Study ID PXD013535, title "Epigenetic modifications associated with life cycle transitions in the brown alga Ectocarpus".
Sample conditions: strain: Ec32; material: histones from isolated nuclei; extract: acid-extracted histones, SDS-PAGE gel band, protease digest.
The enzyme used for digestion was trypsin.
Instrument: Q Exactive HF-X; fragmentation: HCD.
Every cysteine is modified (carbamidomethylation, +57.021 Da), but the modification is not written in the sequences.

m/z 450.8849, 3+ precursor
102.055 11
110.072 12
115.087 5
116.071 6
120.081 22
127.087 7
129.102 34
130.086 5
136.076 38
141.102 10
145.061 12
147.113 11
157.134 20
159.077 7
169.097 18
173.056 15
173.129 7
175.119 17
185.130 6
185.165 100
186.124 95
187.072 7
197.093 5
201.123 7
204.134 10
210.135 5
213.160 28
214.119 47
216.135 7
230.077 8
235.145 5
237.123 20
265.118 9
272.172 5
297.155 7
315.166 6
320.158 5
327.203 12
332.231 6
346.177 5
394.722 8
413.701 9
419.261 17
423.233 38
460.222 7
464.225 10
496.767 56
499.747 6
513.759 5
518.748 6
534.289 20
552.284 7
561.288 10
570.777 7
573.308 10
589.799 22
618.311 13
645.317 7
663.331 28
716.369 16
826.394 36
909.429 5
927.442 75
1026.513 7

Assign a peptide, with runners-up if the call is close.
N[+0.9840]GGEFGTTTGRPR
Estimated confidence: 0.99

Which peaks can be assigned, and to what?
* 175.119 = y1
* 272.172 = y2
* 394.722 = y7^2+
* 423.233 = y8^2+
* 496.767 = y9^2+
* 561.288 = y10^2+
* 589.799 = y11^2+
* 618.311 = y12^2+
* 173.056 = b2
* 230.077 = b3
* 552.284 = y10-18^2+
* 145.061 = a2
* 102.055 = Imm-E
* 120.081 = Imm-F

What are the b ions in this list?
b2 and b3.

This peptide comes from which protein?
Adenylosuccinate synthetase (Esi_0308_0007, D7FWL0), residues 348 to 360.

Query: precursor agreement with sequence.
The error is +0.4 ppm relative to the theoretical m/z of 450.8847.